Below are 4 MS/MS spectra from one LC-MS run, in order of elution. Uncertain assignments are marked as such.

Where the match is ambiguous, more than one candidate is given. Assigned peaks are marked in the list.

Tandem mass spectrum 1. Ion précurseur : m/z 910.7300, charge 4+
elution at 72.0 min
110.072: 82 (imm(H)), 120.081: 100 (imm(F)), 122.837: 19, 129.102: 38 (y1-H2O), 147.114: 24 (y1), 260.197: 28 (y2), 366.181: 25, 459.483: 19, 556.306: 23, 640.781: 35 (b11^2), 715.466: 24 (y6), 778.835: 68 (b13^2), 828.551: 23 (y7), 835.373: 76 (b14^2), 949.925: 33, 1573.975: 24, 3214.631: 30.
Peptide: ASFEELHDVDHFEIVENLTQKDNVLTQIILK isolated at M+2 [toss-up, 50%]

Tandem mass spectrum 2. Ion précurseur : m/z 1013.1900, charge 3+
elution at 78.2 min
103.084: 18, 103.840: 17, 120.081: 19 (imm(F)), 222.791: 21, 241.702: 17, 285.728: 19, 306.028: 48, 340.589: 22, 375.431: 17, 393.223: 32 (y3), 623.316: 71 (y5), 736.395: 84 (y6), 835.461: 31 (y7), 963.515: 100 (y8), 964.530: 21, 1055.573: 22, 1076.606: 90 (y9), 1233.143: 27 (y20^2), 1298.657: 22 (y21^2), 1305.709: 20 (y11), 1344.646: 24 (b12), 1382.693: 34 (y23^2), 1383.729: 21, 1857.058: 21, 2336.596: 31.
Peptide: SANPAMQLDRFIQVC(+57.02)TQLQVLTEAFR isolated at M+1 [very likely, 90%]

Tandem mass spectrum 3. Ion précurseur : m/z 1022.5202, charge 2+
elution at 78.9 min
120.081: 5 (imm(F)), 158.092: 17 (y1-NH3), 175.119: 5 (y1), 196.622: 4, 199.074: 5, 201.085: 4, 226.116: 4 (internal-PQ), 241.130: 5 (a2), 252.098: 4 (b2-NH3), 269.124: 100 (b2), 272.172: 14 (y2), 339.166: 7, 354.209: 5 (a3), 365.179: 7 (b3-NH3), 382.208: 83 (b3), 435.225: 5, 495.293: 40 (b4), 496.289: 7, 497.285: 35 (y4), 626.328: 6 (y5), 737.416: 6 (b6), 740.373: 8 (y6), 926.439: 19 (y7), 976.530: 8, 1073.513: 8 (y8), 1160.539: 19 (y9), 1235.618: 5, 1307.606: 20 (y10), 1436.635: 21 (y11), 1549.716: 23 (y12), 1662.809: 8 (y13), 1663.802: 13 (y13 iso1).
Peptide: (+26.02)-NQLLLEFSFWNEPQPR [very likely, 90%]

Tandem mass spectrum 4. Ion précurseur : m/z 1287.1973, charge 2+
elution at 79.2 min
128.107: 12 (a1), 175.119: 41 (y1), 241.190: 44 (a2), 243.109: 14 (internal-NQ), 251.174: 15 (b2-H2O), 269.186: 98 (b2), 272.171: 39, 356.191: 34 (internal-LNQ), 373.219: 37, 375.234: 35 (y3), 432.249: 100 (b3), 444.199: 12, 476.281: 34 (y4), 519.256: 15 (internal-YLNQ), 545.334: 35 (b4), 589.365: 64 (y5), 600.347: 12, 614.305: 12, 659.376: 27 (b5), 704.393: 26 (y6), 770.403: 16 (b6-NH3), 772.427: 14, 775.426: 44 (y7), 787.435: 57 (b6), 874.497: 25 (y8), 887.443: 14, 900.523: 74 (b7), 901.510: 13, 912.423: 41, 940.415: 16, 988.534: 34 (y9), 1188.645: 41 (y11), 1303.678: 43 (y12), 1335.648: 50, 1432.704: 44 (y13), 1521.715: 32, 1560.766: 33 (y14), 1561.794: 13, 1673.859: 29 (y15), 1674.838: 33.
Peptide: (+42.01)-IIYLNQLLQEDSLNVADLTSLR [very likely, 85%]

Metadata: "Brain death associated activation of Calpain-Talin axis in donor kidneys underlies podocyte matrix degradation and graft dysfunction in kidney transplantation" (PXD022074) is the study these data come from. The sample was obtained from Homo sapiens. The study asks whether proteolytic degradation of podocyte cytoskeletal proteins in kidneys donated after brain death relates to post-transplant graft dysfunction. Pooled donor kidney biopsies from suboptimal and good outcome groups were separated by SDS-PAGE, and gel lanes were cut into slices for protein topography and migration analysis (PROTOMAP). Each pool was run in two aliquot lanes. Sample details: run type: fraction series; material: kidney cortex biopsy, pooled; fraction: gel slice 18. Proteins were cut into peptides with trypsin. Mass spectrometer used: Q Exactive HF.